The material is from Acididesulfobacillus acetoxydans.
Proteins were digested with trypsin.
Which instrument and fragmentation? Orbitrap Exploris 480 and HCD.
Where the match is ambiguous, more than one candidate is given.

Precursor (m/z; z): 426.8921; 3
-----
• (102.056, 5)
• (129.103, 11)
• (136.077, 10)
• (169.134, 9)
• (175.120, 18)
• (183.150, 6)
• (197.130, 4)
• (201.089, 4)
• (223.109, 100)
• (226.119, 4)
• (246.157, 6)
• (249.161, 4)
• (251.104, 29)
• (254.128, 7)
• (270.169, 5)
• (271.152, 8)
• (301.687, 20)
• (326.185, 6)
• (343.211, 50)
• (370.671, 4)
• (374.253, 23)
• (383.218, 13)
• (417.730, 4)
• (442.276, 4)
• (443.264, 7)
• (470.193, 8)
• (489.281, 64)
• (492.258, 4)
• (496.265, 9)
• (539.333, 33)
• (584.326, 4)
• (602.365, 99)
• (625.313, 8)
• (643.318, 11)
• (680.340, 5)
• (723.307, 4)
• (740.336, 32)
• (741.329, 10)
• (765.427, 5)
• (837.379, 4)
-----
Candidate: NRPQEDPVPAR [very high, 99%]
Precursor mass error: +5.3 ppm
Intensity explained: 31%
Bond coverage: 8 of 10
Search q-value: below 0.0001
Protein: AMP-dependent synthetase/ligase (DEACI_2642, A0A8S0W8Q8)
Protein positions: 172-182
Species: Acididesulfobacillus acetoxydans
Order not fixed by the main ion series: N1-R2, P3-Q4
Labelled peaks: 102.056 (immonium E), 175.120 (y1), 246.157 (y2), 254.128 (b2-NH3), 270.169 (y5²⁺), 271.152 (b2), 326.185 (y3-NH3), 343.211 (y3), 370.671 (b6²⁺), 442.276 (y4), 470.193 (internal PQED), 496.265 (b4), 539.333 (y5), 625.313 (b5), 723.307 (b6-NH3), 740.336 (b6)
Likely interfering peptide: SYIDKAR, charge 2, m/z 426.74; its peaks: 251.104 (b2), 374.253 (y3), 489.281 (y4), 602.365 (y5), 765.427 (y6)